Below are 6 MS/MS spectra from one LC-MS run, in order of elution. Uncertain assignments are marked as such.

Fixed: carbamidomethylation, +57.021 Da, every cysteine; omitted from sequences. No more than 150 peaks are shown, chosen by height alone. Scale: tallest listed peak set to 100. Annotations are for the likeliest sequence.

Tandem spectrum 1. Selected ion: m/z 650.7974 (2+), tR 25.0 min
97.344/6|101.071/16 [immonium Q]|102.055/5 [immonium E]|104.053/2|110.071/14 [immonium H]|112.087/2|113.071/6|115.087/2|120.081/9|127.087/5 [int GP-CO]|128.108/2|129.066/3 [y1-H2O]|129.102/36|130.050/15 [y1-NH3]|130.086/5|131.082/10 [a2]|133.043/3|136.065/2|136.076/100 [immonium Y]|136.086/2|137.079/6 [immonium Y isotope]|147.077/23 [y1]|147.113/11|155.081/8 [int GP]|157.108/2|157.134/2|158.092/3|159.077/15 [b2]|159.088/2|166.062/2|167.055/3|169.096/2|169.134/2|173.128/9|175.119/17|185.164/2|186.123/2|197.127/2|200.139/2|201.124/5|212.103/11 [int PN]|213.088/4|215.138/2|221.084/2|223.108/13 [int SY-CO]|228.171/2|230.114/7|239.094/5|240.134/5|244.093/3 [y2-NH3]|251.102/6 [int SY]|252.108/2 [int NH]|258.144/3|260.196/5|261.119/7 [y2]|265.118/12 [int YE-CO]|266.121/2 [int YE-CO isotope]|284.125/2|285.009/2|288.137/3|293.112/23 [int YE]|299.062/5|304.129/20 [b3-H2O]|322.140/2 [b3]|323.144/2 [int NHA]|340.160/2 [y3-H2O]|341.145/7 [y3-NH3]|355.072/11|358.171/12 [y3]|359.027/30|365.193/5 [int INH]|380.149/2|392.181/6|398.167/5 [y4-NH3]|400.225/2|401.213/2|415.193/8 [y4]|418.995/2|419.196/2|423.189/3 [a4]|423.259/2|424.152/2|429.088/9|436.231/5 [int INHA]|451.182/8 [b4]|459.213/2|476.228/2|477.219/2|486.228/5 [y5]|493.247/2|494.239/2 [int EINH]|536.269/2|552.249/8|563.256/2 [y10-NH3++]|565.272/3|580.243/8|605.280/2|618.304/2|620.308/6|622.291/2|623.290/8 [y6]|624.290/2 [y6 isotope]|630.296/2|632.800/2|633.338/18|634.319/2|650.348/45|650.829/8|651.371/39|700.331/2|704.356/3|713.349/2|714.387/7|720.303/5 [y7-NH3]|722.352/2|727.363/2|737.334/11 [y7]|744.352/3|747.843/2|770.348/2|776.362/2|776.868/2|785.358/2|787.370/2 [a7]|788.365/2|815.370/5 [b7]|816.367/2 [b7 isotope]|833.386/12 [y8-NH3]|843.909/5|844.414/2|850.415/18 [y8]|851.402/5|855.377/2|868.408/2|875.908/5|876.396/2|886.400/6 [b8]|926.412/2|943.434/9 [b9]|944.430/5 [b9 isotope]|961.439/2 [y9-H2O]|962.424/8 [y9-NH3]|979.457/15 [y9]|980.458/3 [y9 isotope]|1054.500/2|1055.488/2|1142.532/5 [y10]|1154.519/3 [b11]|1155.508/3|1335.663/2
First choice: ASYEINHAGPNQ (99%)
Modified residues: none
Error: -3.2 ppm

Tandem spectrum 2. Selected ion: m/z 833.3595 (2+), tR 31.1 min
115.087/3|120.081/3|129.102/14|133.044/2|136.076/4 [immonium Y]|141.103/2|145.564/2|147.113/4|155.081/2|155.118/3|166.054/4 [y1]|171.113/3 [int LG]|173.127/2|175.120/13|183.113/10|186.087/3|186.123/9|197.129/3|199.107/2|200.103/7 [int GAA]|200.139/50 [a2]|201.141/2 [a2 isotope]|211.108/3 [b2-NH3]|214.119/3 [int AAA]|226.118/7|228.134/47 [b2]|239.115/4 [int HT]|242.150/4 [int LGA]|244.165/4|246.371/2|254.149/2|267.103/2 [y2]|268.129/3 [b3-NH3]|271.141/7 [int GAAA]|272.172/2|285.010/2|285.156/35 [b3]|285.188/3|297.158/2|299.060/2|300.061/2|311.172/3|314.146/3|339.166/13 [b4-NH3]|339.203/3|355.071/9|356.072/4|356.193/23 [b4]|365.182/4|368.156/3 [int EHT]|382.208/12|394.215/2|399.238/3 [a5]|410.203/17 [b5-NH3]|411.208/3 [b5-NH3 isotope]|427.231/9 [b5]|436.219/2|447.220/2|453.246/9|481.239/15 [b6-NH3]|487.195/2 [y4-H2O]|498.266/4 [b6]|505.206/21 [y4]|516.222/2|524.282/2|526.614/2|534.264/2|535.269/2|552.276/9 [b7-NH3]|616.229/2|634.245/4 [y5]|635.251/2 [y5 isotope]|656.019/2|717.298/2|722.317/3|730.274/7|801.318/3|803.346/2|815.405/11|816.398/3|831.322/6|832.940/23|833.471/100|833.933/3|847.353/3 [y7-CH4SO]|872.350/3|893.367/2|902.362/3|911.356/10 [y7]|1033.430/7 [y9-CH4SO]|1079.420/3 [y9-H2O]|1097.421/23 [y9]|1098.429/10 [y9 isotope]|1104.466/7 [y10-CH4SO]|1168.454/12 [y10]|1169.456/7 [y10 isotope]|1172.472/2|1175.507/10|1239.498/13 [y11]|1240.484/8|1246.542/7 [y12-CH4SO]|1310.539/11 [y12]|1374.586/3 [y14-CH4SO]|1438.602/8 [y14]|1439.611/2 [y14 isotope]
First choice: NLGAAAAGENYEHTTM(+15.99) (99%)
Modified residues: oxidation on M16
Error: -3.4 ppm

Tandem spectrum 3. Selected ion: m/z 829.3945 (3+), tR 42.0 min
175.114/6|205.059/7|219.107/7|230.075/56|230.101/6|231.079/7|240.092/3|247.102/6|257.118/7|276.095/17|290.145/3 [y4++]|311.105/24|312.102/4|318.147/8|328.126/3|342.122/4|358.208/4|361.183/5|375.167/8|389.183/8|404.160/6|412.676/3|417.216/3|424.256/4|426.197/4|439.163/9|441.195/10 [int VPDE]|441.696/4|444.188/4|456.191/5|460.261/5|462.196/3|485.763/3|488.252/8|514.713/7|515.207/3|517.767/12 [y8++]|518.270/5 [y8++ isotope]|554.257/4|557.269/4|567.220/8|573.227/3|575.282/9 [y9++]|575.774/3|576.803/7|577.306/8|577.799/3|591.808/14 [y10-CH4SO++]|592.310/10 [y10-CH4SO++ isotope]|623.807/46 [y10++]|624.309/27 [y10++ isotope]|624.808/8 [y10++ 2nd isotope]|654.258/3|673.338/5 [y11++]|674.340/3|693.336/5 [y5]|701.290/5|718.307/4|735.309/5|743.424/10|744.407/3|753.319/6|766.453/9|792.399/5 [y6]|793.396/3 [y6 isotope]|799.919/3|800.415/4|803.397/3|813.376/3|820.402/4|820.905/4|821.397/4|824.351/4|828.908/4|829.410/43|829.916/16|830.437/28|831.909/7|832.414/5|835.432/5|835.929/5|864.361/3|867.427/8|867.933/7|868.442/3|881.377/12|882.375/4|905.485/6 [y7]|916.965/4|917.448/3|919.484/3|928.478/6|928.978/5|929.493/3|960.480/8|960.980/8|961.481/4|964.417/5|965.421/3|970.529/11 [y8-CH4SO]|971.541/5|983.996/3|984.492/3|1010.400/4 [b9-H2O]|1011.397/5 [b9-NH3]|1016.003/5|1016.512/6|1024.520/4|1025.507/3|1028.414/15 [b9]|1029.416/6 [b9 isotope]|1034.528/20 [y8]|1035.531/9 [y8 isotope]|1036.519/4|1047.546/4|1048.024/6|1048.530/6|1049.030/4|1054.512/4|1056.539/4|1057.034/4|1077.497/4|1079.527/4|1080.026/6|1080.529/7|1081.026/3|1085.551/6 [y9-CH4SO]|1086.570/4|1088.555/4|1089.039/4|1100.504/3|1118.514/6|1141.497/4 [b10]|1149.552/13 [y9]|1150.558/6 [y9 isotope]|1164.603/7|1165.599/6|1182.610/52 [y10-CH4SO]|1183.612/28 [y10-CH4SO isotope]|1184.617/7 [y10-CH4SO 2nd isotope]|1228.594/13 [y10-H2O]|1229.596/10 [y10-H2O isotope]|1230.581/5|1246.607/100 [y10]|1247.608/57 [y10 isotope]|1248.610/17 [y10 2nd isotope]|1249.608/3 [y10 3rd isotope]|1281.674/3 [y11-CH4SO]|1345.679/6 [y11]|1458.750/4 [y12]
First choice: YMQQSVAGM(+31.99)IVPDEIVNRM(+15.99)EK (25%) / YM(+31.99)QQSVAGMIVPDEIVNRM(+15.99)EK (15%)

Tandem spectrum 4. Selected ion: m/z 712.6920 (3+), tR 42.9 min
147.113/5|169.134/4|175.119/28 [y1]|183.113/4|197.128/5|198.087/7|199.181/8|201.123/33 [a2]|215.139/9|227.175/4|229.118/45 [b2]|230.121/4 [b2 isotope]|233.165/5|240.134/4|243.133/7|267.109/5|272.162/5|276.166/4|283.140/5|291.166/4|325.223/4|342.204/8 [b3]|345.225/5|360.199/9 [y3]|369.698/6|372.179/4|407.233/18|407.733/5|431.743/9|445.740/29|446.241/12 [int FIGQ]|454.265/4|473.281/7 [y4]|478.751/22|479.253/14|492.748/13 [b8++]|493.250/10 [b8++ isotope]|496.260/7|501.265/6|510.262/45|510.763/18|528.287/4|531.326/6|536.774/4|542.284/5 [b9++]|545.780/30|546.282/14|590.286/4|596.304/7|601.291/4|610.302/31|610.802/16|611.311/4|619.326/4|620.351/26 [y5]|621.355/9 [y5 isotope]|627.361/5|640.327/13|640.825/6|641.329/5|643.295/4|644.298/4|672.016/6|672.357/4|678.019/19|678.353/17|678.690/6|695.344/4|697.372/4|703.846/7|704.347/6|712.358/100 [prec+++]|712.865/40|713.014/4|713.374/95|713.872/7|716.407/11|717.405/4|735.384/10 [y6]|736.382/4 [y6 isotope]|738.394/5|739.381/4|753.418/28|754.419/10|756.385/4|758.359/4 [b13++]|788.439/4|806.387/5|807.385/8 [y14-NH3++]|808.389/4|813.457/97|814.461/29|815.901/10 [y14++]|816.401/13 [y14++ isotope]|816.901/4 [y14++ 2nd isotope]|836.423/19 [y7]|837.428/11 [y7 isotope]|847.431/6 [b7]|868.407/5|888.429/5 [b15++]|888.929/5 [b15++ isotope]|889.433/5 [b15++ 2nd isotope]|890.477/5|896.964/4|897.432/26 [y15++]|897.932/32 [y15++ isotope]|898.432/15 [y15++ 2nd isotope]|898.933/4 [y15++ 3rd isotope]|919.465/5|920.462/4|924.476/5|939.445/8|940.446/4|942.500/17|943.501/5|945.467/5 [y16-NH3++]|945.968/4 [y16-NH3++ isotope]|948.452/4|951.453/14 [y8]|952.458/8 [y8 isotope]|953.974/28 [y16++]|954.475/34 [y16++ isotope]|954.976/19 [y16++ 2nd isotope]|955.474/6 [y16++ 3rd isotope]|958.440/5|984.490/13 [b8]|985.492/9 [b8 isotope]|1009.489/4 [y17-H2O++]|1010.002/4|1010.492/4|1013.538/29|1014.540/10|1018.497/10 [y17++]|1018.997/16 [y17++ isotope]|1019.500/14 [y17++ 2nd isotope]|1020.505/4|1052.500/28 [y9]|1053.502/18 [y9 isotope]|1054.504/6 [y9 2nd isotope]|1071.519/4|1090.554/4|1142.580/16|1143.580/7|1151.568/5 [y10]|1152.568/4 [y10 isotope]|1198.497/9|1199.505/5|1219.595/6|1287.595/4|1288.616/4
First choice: VEIYGREHVTDTDFIGQR isolated at M+1 (99%)
Modified residues: none

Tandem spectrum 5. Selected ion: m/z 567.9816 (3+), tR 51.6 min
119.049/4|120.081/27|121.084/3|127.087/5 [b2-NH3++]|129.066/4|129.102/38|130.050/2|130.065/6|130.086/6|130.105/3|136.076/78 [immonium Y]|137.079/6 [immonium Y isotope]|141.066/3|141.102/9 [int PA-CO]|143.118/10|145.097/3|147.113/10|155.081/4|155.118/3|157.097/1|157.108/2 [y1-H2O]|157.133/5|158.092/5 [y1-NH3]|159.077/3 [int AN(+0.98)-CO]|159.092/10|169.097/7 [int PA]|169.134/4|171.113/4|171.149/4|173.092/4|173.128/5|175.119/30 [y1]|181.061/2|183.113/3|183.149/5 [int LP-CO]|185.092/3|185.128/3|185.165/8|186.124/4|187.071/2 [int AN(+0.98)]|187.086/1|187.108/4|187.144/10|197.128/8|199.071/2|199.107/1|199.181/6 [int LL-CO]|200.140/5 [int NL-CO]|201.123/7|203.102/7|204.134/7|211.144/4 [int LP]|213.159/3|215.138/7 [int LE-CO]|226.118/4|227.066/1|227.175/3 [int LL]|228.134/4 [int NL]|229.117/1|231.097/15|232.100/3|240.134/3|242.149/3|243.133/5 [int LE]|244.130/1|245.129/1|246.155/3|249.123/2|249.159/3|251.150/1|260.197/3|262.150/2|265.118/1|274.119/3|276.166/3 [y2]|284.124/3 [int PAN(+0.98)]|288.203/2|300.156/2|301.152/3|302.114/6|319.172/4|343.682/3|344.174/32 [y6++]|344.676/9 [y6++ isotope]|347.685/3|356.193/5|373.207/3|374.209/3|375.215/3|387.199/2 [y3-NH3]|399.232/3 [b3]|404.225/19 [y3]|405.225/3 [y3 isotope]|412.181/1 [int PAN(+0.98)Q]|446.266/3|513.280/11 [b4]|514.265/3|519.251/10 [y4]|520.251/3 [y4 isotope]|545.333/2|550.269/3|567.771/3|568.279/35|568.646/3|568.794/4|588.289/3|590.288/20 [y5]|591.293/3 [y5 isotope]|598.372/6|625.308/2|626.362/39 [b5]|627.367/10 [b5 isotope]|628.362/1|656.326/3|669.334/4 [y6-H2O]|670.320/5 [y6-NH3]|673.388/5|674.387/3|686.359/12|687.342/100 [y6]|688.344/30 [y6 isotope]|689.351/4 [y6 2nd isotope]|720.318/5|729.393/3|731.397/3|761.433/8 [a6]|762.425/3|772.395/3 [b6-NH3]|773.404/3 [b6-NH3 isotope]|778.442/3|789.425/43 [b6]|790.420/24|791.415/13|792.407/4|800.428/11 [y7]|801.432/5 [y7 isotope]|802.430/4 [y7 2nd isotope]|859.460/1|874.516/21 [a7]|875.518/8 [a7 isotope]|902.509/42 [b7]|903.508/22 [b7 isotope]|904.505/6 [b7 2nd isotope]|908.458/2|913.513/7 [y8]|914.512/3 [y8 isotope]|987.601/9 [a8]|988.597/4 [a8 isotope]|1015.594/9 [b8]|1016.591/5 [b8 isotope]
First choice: RLENLYLLPAN(+0.98)QTR (99%)
Modified residues: deamidation on N11
Error: +1.2 ppm

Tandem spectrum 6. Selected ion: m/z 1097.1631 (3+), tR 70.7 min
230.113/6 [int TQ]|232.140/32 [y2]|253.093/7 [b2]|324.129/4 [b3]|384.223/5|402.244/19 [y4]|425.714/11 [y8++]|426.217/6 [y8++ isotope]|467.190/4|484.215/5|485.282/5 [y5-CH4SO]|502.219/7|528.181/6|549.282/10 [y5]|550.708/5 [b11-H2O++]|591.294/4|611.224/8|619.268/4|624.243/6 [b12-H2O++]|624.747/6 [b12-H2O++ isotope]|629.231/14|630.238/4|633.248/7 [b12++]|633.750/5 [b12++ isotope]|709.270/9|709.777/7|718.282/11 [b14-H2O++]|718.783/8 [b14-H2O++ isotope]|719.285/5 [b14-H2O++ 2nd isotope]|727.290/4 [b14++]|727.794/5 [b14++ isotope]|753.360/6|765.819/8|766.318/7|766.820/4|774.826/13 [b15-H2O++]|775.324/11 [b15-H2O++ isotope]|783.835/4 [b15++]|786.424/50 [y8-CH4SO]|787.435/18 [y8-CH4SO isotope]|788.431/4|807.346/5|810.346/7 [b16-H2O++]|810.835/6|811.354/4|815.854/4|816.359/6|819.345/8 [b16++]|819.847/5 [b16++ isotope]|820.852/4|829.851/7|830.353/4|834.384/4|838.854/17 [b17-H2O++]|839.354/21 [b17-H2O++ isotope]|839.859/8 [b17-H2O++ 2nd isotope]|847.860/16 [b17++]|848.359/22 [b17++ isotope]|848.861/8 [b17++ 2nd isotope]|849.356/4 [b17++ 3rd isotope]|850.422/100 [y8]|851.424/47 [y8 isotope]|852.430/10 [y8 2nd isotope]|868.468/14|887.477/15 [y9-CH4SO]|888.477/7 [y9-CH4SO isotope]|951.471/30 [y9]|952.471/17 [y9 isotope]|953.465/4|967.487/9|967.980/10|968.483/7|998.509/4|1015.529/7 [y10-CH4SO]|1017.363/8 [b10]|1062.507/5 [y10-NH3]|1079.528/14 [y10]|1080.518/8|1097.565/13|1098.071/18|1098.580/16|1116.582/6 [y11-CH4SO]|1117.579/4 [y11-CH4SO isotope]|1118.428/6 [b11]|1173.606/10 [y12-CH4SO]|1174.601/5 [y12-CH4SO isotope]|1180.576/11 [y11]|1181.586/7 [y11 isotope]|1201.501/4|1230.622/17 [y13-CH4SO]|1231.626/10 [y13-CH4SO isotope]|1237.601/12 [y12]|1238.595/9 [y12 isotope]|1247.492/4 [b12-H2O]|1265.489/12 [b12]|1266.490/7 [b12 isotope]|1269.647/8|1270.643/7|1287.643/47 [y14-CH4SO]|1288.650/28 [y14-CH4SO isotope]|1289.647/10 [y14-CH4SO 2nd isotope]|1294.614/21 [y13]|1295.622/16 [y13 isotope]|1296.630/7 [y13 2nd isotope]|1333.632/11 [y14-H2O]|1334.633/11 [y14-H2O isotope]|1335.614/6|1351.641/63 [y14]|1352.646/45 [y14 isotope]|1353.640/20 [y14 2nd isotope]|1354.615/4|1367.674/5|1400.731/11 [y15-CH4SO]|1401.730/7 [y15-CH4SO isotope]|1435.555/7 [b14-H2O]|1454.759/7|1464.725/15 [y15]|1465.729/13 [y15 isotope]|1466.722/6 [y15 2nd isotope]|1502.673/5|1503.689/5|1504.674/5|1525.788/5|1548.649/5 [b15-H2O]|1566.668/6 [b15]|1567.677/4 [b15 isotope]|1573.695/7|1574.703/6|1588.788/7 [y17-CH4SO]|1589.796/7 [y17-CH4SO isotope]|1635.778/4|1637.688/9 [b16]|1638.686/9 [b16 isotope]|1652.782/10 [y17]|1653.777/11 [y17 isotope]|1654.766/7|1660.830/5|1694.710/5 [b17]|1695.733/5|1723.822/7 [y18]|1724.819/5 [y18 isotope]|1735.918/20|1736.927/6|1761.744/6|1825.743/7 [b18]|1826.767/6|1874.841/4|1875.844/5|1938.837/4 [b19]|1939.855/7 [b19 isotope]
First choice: DHAGM(+31.99)TPSGMTFSTLAGMIGGGTQTPGFM(+15.99)GIGR (50%) / DHAGMTPSGM(+31.99)TFSTLAGMIGGGTQTPGFM(+15.99)GIGR (35%)

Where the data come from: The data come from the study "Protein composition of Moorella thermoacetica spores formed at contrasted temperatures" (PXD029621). Sampled organism(s): Moorella thermoacetica ATCC 39073. Sample details: strain: ATCC 39073; material: spores; treatment: sporulation at 55 °C; medium: meat liver agar; extract: total spore protein extract. Protease used: trypsin. Fragmentation by HCD; spectra measured on Exactive Plus.